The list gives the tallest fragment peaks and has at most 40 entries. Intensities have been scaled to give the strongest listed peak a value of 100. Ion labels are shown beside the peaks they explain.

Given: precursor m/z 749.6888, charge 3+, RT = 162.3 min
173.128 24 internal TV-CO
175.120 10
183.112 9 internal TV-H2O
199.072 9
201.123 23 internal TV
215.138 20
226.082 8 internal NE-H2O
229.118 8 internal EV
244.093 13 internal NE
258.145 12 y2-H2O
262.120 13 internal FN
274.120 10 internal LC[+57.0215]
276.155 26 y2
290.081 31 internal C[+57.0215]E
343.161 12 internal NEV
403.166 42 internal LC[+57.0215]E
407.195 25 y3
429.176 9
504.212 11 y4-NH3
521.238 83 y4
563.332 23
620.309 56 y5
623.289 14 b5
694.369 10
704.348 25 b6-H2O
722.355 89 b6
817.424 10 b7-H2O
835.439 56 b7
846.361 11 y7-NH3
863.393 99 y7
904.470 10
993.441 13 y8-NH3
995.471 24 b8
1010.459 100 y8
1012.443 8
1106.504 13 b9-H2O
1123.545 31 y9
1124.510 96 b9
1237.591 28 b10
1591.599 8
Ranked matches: {"KFDMTVLC[+57.0215]ELFNEVNMEK": "99%"}
Formula: C98H155N23O31S3 | Monoisotopic mass: 2246.0421 Da | Mass error: +1.1 ppm | Share of listed intensity explained: 90% | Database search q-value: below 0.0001 | Neutral mass: 2246.045 Da

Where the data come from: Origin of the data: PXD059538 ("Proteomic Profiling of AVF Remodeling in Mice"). The sample derives from Mus musculus. Protease: trypsin. The mass spectrometer used for acquisition was Q Exactive HF.